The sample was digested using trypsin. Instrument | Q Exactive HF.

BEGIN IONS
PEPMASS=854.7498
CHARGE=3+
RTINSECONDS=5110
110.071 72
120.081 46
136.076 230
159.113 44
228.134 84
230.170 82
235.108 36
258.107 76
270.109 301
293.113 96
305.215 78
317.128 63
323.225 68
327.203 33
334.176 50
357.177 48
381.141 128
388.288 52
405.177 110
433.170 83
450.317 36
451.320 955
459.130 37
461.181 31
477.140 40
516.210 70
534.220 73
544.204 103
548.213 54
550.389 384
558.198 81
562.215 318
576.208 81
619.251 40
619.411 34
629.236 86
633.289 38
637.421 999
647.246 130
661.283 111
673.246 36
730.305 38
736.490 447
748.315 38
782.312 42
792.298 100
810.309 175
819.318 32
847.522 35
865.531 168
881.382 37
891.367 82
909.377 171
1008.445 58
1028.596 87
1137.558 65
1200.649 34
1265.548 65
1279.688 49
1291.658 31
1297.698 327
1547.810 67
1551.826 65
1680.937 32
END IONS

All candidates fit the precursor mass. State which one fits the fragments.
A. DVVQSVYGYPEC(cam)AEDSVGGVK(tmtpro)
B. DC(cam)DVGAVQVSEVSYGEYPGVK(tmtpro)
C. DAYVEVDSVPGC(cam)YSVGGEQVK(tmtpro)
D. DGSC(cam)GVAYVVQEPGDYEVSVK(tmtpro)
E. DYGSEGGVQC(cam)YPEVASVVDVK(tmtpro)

D, which is DGSC(cam)GVAYVVQEPGDYEVSVK(tmtpro).

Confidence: 99%
Matched peaks:
- 136.076: immonium Y
- 228.134: internal-VQ
- 235.108: internal-AY
- 258.107: internal-QE
- 270.109: internal-PGD
- 293.113: internal-YE
- 305.215: cleaved tag
- 317.128: internal-C(cam)GV
- 327.203: internal-VVQ
- 334.176: internal-VAY
- 357.177: internal-VQE
- 433.170: internal-PGDY
- 451.320: y1+
- 459.130: b5-H2O+
- 477.140: b5+
- 548.213: a6+
- 550.389: y2+
- 558.198: b6-H2O+
- 562.215: internal-PGDYE
- 576.208: b6+
- 619.251: a7+
- 619.411: y3-H2O+
- 629.236: b7-H2O+
- 637.421: y3+
- 647.246: b7+
- 661.283: internal-PGDYEV
- 736.490: y4+
- 782.312: a8+
- 792.298: b8-H2O+
- 810.309: b8+
- 847.522: y5-H2O+
- 865.531: y5+
- 881.382: a9+
- 891.367: b9-H2O+
- 909.377: b9+
- 1008.445: b10+
- 1028.596: y6+
- 1200.649: y8+
- 1265.548: b12+
- 1279.688: y9-H2O+
- 1297.698: y9+